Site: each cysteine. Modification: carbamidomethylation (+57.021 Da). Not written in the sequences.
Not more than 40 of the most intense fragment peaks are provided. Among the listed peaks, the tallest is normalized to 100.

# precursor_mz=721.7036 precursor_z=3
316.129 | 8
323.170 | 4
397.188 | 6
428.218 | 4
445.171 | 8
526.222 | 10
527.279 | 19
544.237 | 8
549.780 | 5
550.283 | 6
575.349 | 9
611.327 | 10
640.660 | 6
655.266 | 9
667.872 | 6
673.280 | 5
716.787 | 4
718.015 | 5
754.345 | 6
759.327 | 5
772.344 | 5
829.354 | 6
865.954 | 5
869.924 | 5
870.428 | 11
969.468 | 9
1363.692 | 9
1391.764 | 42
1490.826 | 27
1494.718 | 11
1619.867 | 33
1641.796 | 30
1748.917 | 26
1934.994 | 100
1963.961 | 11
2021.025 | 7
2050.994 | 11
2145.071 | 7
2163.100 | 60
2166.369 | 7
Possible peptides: {"EVWEEVGLRPTEYTIVSR": "99%"}
PTMs: none
Formula: C97H151N25O31
Calculated mass: 2162.1008 Da
Error: -5.5 ppm
Intensity explained: 70%
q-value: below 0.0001
Source protein: Nudix hydrolase domain-containing protein (Amuc_0467, B2UNT5)
Order not shown by the fragments: E1-V2, P10-Y13, T14-R18
Matched peaks:
316.129 | 8 <internal WE>
323.170 | 4 <unassigned>
397.188 | 6 <b3-H2O>
428.218 | 4 <unassigned>
445.171 | 8 <internal WEE>
526.222 | 10 <b4-H2O>
527.279 | 19 <unassigned>
544.237 | 8 <b4>
549.780 | 5 <b9^2>
550.283 | 6 <b9^2 13C>
575.349 | 9 <y5>
611.327 | 10 <y10^2>
640.660 | 6 <unassigned>
655.266 | 9 <b5-H2O>
667.872 | 6 <y11^2>
673.280 | 5 <b5>
716.787 | 4 <unassigned>
718.015 | 5 <unassigned>
754.345 | 6 <b6-H2O>
759.327 | 5 <unassigned>
772.344 | 5 <b6>
829.354 | 6 <unassigned>
865.954 | 5 <y15-H2O^2>
869.924 | 5 <unassigned>
870.428 | 11 <unassigned>
969.468 | 9 <unassigned>
1363.692 | 9 <unassigned>
1391.764 | 42 <y12>
1490.826 | 27 <y13>
1494.718 | 11 <unassigned>
1619.867 | 33 <y14>
1641.796 | 30 <unassigned>
1748.917 | 26 <y15>
1934.994 | 100 <y16>
1963.961 | 11 <unassigned>
2021.025 | 7 <unassigned>
2050.994 | 11 <unassigned>
2145.071 | 7 <unassigned>
2163.100 | 60 <p>
2166.369 | 7 <unassigned>

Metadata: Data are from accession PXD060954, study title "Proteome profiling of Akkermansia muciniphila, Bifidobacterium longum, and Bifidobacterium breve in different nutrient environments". Source species: Akkermansia muciniphila ATCC BAA-835. Sample details: strain: ATCC BAA-835; treatment: monoculture; medium: BHI base medium; material: cell pellet; time: 24 h. Proteins were proteolysed with trypsin. Acquired on timsTOF Pro.